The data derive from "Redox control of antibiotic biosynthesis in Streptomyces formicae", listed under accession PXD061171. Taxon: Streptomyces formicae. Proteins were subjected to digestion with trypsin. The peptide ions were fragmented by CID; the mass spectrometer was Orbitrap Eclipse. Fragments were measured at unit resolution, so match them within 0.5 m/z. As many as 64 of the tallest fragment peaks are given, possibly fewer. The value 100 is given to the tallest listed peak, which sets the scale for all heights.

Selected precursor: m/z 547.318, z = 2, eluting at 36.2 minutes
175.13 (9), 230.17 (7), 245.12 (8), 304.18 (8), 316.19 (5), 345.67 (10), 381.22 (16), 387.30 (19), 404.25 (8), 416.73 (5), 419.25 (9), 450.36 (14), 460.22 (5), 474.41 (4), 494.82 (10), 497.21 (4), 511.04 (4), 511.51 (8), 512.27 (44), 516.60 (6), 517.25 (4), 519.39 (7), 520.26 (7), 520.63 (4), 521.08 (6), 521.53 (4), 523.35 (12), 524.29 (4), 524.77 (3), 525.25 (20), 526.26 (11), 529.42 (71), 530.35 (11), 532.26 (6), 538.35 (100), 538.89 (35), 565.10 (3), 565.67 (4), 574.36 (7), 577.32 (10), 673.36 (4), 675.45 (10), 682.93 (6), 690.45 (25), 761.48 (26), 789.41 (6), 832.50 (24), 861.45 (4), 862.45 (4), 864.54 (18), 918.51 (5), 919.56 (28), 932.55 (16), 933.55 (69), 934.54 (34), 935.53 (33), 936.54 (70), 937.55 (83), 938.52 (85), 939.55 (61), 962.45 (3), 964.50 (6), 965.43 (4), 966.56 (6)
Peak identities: 175.13 [y1 +R], 404.25 [y4 +AAS], 517.25 [y5 +I], 574.36 [y6 +G], 675.45 [y7 +T], 419.25 [b1 +[+304.2071]-N], 520.26 [b2 +T], 577.32 [b3 +G], 690.45 [b4 +I], 761.48 [b5 +A], 832.50 [b6 +A], 919.56 [b7 +S], 245.12 [y2-NH3], 316.19 [y3-NH3], 387.30 [y4-NH3], 673.36 [b4-NH3], 538.35 [prec-H2O(2+)]
Matches:
1. [+304.2071]-NTGIAASR (confidence 99%)
Mods: a TMTpro tag on the N-terminus
Molecular formula: C39[13C]7H81N13[15N]2O15
Calculated mass: 1092.6212 Da
Matched intensity: 26%
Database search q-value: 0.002
Protein match: Putative succinoglycan biosynthesis protein (KY5_1598, A0A291Q544)
Protein positions: 77-84
Species: Streptomyces formicae
Observed mass: 1092.621 Da
Order taken from the database: none